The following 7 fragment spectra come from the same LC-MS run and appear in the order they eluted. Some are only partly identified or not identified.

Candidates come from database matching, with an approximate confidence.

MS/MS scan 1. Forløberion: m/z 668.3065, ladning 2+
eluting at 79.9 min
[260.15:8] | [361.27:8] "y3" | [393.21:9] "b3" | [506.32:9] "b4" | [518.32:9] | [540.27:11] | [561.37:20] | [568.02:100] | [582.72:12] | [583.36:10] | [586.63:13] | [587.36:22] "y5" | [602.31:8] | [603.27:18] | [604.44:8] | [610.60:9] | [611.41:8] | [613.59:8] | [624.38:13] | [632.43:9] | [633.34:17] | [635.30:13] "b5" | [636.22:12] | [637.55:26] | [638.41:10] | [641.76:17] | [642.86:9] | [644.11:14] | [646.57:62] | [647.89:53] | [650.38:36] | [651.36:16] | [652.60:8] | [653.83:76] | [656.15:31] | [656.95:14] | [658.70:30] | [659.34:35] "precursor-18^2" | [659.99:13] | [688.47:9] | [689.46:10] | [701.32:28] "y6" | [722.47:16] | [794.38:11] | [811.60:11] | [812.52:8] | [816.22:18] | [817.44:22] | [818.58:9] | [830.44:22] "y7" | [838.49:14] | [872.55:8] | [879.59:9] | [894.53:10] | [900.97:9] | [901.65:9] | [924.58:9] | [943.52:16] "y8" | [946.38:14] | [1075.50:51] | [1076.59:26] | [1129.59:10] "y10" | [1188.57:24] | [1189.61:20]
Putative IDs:
  (+43.01)-YGELENPEDVK, 40%
  something else, 60%
Measured neutral mass: 1334.598 Da

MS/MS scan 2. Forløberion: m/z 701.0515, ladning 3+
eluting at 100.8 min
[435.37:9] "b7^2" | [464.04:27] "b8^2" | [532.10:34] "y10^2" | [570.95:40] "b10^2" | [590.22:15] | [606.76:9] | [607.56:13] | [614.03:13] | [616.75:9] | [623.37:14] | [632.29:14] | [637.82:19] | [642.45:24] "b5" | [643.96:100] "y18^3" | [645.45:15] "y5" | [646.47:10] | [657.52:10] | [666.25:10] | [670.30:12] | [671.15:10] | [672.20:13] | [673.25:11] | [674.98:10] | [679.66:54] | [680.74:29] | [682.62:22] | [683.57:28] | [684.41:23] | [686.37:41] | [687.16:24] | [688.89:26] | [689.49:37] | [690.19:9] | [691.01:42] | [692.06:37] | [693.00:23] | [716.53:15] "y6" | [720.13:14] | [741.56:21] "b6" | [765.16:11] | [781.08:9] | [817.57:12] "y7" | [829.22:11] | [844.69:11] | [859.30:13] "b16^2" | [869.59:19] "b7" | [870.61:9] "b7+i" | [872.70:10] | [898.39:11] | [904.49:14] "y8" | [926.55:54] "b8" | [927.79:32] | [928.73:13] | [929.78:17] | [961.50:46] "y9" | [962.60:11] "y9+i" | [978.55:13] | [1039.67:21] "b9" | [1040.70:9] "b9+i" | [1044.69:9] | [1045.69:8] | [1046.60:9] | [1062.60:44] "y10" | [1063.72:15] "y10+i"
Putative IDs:
  (+57.02)-DTRVIVQGITGSTALFHTK, 30%
  D(+57.02)TRVIVQGITGSTALFHTK, 5%
  something else, 65%
Localization is not certain.
Measured neutral mass: 2100.133 Da

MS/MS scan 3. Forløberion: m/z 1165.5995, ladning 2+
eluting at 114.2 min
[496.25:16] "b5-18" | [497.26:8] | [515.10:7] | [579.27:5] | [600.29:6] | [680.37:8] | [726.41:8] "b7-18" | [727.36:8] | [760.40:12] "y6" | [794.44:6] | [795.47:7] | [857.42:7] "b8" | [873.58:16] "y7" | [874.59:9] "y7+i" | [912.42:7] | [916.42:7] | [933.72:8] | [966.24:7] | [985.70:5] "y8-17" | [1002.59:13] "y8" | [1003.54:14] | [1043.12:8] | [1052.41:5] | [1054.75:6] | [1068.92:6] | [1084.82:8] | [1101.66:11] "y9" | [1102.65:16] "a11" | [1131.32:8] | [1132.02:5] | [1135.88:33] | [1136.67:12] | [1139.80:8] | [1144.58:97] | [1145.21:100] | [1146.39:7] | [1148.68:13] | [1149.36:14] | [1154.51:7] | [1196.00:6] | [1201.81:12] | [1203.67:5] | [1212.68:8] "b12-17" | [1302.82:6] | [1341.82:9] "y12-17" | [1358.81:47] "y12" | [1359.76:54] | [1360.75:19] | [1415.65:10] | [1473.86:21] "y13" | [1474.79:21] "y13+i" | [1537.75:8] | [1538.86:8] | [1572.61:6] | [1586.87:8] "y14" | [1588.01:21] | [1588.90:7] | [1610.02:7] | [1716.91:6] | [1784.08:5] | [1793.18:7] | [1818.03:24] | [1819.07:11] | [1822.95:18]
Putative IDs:
  (+43.01)-GQATITEIDGTVVEINEVRDK, 30%
  something else, 70%
Measured neutral mass: 2329.184 Da

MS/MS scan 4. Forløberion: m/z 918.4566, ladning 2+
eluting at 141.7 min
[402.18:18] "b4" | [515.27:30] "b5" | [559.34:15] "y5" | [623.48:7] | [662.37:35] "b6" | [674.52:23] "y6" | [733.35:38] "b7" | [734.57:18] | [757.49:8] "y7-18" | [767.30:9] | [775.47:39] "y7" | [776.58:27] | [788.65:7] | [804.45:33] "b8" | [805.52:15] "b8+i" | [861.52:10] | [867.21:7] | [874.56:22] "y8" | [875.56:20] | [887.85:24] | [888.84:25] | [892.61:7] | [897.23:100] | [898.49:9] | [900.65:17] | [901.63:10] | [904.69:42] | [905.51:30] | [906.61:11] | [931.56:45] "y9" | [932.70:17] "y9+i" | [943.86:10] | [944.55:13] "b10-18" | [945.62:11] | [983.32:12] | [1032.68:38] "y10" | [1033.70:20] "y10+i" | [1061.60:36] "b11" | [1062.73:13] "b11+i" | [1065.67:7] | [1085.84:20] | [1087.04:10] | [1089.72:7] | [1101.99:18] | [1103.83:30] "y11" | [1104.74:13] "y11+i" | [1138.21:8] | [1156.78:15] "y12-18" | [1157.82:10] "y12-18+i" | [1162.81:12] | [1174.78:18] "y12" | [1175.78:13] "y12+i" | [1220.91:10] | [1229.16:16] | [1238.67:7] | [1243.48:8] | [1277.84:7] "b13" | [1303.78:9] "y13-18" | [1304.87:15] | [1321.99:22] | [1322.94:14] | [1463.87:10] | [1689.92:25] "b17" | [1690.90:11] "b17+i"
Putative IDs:
  (+43.01)-GDDAIFAATGVTDGELLK, 90%
Modified residues: carbamylation on the N-terminus; Precursor mass error: +2.1 ppm; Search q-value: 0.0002; Measured neutral mass: 1834.899 Da; Order not shown by the fragments: G1-A4, G14-L17

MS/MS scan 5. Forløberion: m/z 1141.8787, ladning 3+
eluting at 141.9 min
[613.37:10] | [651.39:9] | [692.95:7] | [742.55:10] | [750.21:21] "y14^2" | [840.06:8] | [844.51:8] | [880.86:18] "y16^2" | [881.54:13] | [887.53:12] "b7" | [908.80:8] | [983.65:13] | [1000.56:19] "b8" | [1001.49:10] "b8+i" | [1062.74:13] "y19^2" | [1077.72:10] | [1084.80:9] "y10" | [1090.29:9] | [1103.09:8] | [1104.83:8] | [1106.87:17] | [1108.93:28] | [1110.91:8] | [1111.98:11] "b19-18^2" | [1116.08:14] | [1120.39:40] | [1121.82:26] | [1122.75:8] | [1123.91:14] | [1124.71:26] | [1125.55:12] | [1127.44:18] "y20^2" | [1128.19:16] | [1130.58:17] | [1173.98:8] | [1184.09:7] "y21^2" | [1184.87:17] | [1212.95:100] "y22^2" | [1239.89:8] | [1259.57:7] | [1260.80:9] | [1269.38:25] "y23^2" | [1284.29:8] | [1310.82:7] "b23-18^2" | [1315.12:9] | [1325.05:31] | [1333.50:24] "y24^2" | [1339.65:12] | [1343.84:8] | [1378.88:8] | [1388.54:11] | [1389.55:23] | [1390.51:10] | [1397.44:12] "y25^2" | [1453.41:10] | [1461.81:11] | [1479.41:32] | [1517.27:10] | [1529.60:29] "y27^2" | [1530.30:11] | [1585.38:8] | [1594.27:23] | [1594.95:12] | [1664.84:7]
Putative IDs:
  (+43.01)-GHETYQQIGNETFDFDDAEVAARAIVELNK, 35%
  something else, 65%
Measured neutral mass: 3422.614 Da

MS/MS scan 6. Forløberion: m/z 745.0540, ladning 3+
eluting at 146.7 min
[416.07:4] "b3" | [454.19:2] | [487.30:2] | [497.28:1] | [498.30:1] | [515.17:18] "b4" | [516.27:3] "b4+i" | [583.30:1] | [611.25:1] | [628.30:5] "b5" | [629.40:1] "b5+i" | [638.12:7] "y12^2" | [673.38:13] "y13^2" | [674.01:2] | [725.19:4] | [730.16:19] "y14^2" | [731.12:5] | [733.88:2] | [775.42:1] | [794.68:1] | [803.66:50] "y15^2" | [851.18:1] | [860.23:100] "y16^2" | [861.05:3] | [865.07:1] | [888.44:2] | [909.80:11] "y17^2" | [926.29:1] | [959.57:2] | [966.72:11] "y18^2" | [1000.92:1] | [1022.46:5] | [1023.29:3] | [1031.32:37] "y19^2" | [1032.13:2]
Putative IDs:
  (+43.01)-EENVLFIADEIQTGLGRTGK, 40%
  something else, 60%
Measured neutral mass: 2232.140 Da

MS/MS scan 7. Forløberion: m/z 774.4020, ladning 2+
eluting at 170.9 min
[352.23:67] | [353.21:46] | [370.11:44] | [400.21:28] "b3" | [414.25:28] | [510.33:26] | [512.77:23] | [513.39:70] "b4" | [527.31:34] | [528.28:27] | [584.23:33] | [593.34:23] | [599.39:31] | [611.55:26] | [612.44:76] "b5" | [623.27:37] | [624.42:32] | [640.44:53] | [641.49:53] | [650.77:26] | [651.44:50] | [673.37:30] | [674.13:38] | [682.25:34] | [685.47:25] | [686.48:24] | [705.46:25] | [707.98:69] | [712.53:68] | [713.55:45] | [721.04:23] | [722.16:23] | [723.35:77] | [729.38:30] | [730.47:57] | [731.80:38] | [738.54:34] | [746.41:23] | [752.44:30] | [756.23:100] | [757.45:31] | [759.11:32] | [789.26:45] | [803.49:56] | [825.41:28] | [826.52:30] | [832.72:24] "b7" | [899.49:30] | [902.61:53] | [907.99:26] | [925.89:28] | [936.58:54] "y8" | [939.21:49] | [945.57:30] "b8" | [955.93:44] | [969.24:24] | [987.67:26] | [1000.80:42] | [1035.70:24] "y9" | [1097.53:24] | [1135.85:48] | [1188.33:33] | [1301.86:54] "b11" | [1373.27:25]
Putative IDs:
  (+43.01)-IDQLVYGLENIID, 90%
Modified residues: carbamylation on the N-terminus; Precursor mass error: +1.0 ppm; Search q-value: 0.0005; Measured neutral mass: 1546.789 Da; Order not shown by the fragments: I1-Q3, Y6-G7, E9-I11, I12-D13

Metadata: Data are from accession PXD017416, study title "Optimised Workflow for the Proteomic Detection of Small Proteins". The sample was sourced from Bacillus subtilis subsp. subtilis str. 168. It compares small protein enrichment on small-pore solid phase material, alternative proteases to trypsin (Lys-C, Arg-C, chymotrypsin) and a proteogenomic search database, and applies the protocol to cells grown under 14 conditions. Recorded for this sample: strain: 168 trp+; material: cells; extract: Lys-C digest; method: LTQ Orbitrap Elite, CID. Digested with trypsin. The data were collected using CID fragmentation. Fragment tolerance: 0.5 m/z.